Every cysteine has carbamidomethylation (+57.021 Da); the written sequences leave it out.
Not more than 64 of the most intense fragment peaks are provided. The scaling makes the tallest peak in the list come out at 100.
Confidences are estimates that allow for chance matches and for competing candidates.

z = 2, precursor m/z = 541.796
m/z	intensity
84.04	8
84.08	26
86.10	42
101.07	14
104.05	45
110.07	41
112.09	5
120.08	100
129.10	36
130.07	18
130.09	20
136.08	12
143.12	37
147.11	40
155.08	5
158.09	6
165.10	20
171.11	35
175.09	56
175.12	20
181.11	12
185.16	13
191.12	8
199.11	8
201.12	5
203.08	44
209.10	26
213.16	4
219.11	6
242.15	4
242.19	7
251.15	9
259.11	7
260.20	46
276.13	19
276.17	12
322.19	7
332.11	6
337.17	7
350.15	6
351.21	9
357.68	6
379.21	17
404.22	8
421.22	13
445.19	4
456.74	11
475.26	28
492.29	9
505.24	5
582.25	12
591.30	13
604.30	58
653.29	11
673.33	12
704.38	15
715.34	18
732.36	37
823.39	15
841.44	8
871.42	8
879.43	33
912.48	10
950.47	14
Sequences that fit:
  AVAHLSEDLK: 99%
Modifications: none; Calculated mass: 1081.5768 Da; Bond coverage: 6 of 9; Residues whose order the peaks leave open: A1-V2, S6-D8
Marked peaks: 84.04 imm E-H2O, 84.08 imm K-NH3, 86.10 imm L/I, 110.07 imm H, 129.10 y1-H2O, 130.09 y1-NH3, 143.12 a2, 147.11 y1, 171.11 b2, 242.15 b3, 242.19 y2-H2O, 260.20 y2, 322.19 internal-AHL, 332.11 internal-SED, 351.21 a4, 379.21 b4, 421.22 y7++, 445.19 internal-LSED, 456.74 y8++, 492.29 b5, 591.30 y5, 704.38 y6, 823.39 b8, 841.44 y7, 912.48 y8
Apparently also in the isolation window: MAFQEAQTR (2+, m/z 541.26): 175.12 y1, 203.08 b2, 276.17 y2, 350.15 b3, 404.22 y3, 475.26 y4, 604.30 y5, 732.36 y6, 879.43 y7, 950.47 y8

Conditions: Sample organism: Myxococcus xanthus DK 1622. Proteins were digested with trypsin. These spectra were measured on Q Exactive.